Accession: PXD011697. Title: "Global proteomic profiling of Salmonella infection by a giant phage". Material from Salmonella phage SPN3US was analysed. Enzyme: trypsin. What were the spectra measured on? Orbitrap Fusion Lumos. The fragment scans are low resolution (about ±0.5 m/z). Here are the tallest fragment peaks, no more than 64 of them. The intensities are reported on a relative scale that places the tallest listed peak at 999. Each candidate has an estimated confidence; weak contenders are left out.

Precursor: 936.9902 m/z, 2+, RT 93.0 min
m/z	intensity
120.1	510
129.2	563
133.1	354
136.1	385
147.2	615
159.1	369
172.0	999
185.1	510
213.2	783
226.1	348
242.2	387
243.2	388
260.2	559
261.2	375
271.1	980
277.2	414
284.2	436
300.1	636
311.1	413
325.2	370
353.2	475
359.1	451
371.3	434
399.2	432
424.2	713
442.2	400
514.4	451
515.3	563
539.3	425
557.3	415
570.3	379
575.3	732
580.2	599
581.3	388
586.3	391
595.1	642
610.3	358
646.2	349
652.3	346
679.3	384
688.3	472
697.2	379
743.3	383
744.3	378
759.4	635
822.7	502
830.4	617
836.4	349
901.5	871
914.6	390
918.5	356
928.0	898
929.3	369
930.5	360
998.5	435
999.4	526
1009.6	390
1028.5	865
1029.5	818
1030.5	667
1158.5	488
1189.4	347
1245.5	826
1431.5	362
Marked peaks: 147.2 y1; 159.1 immonium W; 185.1 a2; 213.2 b2; 242.2 y2-H2O; 260.2 y2; 284.2 b3; 371.3 b4; 424.2 b5-H2O; 442.2 b5; 575.3 y5; 610.3 b6-H2O; 688.3 y6; 759.4 y7; 830.4 y8; 901.5 y9; 928.0 precursor-H2O^2; 1030.5 y10; 1158.5 y11; 1245.5 y12
Sequences that fit:
1. VLASAWSQEAAAIADEIK [99%]
Modifications: none
Monoisotopic mass: 1871.9629 Da
Precursor mass error: +1.6 ppm
Matched intensity: 36%
Backbone bonds with an ion: 14 of 17
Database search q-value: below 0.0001
Precursor neutral mass: 1871.966 Da
Residues the ladder does not order: V1-L2, A14-E16